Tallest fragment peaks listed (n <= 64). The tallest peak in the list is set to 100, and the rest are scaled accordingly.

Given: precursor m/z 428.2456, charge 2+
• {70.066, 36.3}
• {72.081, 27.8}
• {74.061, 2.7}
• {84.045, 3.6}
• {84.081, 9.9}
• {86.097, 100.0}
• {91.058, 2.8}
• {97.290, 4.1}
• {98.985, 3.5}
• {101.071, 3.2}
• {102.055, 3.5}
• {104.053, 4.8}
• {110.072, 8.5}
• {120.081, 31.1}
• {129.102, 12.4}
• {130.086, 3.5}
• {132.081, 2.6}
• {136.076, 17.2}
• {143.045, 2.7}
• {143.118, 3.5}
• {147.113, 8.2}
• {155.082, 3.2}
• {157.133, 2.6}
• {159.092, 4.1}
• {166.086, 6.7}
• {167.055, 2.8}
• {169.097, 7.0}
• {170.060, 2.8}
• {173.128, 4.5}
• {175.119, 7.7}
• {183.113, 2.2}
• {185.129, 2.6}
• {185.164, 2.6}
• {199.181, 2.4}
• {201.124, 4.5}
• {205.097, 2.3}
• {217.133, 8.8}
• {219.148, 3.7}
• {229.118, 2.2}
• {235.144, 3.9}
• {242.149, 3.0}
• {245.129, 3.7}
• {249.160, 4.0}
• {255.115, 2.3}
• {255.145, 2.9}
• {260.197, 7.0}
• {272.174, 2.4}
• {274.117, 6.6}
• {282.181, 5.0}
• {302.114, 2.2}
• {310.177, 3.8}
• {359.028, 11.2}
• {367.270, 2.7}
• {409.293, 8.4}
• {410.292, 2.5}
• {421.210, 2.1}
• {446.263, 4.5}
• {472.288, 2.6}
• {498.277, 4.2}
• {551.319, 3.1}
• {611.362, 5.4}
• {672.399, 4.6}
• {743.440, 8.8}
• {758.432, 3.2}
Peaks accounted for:
m/z 175.119: y1
m/z 498.277: y4
m/z 611.362: y5
m/z 758.432: y6
m/z 245.129: b2
m/z 217.133: a2
m/z 70.066: imm P
m/z 72.081: imm V
m/z 86.097: imm L/I
m/z 110.072: imm H
m/z 120.081: imm F
Top hit: PFIVSHR - 0.30
Neutral mass: 854.477 Da

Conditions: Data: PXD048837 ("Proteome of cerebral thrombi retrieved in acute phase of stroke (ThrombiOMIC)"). Derived from Homo sapiens. Sample details: material: cerebral thrombus; clinical group: acute ischemic stroke with large vessel occlusion; treatment: mechanical thrombectomy; extract: gel portion 130-40 kDa, in-gel tryptic digest. Protein digestion was performed with trypsin. The peptide ions were fragmented by HCD; the mass spectrometer was Q Exactive.